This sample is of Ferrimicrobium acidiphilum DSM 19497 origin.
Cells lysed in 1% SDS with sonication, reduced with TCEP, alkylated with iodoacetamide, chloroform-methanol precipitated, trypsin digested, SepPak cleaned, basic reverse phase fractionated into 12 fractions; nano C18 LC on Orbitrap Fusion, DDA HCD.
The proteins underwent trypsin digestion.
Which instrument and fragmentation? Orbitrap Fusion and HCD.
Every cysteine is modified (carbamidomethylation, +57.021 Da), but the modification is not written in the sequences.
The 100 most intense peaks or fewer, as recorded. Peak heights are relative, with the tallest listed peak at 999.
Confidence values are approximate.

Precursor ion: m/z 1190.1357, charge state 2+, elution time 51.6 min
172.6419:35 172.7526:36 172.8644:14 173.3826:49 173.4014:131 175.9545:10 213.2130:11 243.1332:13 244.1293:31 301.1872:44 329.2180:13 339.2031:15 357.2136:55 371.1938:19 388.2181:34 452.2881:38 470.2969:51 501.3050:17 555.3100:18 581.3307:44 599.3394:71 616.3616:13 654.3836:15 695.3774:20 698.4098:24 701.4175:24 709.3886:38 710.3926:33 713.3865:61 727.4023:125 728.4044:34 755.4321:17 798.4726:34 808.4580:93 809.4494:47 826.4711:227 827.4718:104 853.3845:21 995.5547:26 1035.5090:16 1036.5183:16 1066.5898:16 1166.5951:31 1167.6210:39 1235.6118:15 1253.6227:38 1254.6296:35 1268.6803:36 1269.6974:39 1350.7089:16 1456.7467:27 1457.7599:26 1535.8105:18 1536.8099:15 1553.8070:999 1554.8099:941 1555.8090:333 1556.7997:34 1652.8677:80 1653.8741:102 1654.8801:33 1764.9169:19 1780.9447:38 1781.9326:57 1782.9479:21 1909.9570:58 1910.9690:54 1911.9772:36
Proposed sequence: TAALLEQVPGMTTAFFSILSPGK
Assignment confidence: 99%
Matched intensity: 83%
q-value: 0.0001
Organism: Ferrimicrobium acidiphilum
Order not shown by the fragments: T1-A3, G10-M11, S17-I18, P21-K23
Ion assignments: internal LE at 243.1332, b3 at 244.1293, y3 at 301.1872, a4 at 329.2180, b4-H2O at 339.2031, b4 at 357.2136, y4-NH3 at 371.1938, y4 at 388.2181, b5-H2O at 452.2881, b5 at 470.2969, y5 at 501.3050, b6-H2O at 581.3307, b6 at 599.3394, y7 at 701.4175, b7-H2O at 709.3886, b7-H2O isotope at 710.3926, b7 at 727.4023, b7 isotope at 728.4044, a8 at 798.4726, b8-H2O at 808.4580, b8-NH3 at 809.4494, b8 at 826.4711, b8 isotope at 827.4718, y9 at 995.5547, y10 at 1066.5898, y12 at 1268.6803, y14 at 1456.7467, y14 isotope at 1457.7599, y15-H2O at 1535.8105, y15-H2O isotope at 1536.8099, y15 at 1553.8070, y15 isotope at 1554.8099, y15 2nd isotope at 1555.8090, y15 3rd isotope at 1556.7997, y16 at 1652.8677, y16 isotope at 1653.8741, y16 2nd isotope at 1654.8801, y17 at 1780.9447, y18 at 1909.9570, y18 isotope at 1910.9690, y18 2nd isotope at 1911.9772